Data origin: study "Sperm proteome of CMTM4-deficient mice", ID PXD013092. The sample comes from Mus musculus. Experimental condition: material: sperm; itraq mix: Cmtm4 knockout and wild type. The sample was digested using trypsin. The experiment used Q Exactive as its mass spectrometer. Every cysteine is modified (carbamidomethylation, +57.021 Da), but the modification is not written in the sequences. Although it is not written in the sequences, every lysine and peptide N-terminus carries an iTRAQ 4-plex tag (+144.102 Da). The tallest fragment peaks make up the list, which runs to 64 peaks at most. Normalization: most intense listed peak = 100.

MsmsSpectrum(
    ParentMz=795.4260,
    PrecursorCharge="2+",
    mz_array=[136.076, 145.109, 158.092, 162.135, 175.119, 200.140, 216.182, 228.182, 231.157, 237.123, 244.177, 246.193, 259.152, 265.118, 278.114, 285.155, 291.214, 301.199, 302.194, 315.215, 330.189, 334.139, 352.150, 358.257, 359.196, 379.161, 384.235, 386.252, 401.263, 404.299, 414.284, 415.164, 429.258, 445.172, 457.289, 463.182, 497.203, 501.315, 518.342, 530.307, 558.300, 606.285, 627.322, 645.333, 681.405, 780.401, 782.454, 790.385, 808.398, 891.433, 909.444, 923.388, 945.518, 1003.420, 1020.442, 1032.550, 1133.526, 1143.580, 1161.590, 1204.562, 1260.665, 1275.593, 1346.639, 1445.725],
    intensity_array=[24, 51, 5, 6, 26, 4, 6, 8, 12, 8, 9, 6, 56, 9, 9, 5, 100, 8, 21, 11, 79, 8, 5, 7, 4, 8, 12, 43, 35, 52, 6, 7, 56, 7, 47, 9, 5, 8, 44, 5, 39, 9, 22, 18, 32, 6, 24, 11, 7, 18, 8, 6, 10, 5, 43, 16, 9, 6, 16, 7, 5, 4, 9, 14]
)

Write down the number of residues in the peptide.
Length: 11 residues.

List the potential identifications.
* NAVESYTYNIK (firm)

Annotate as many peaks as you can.
y(1) = 291.21, b(2) = 330.19, b(1) = 259.15, b(3) = 429.26, y(2) = 404.30, intact tag = 145.11, y(3) = 518.34, b(4) = 558.30, a(3) = 401.26, y(4) = 681.41, imm. Y = 136.08, y(5) = 782.45, b(5)-H2O = 627.32, a(2) = 302.19, b(5) = 645.33, b(7)-H2O = 891.43, y(7) = 1032.55, y(8) = 1161.59, a(1) = 231.16, b(6)-H2O = 790.39, y(6) = 945.52, int(YN) = 278.11, int(YT) = 265.12, int(TYN) = 379.16, y(3)-NH3 = 501.32, b(7) = 909.44, int(SYT-H2O) = 334.14, int(YT-CO) = 237.12, b(6) = 808.40, a(6) = 780.40, y(8)-H2O = 1143.58, int(SYT) = 352.15, y(9) = 1260.67, a(4) = 530.31

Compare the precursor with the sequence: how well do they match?
A theoretical m/z of 795.4243 puts the error at +2.1 ppm.

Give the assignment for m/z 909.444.
The m/z 909.444 peak is b(7), meaning the first 7 residues (NAVESYT), charge 1+.